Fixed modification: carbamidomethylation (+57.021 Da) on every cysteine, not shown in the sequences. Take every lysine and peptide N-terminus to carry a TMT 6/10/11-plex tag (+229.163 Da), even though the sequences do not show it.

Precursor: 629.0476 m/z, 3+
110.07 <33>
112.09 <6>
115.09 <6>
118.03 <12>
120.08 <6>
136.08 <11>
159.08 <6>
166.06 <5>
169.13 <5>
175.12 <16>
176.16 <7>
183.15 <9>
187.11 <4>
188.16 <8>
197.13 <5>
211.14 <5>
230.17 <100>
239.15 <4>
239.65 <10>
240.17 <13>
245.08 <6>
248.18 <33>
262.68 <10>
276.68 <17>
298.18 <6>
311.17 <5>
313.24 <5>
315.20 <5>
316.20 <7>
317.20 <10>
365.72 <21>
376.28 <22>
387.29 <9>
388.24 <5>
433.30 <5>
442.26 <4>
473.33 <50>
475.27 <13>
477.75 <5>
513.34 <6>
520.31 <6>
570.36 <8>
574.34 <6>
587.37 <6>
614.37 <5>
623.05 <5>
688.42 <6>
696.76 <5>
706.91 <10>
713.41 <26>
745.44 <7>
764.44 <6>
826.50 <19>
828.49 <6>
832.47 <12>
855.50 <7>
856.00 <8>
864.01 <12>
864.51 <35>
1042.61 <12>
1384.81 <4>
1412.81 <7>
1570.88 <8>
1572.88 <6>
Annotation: 376.28 y1+, 473.33 y2+, 587.37 y3+, 688.42 y4+, 745.44 y5+, 832.47 y6+, 1042.61 y8+, 317.20 b1+, 388.24 b2+, 475.27 b3+, 574.34 b4+, 365.72 b5++, 1412.81 b12+, 706.91 b12++, 713.41 b5-NH3+, 826.50 b6-NH3+, 1384.81 a12+, 623.05 precursor-H2O+++, 298.18 internal PLS, 112.09 immonium R-NH3, 230.17 tag ion
Peptide matches:
1) SASVRIPLSGTNPK 99%
Molecular formula: C77[13C]8H147N21[15N]2O24
Cleavages seen: 12 of 13
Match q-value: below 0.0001
Neutral mass: 1884.121 Da
Stretches of unproven order: P7-L8

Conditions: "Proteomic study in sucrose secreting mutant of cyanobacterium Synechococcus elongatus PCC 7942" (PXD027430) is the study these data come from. The analysed material came from Synechococcus elongatus PCC 7942 = FACHB-805. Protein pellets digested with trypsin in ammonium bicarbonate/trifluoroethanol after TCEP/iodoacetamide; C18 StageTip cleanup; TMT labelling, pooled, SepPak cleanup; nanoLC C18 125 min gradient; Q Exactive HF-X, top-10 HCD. The sample: strain: PCC 7942. Protein cleavage by trypsin.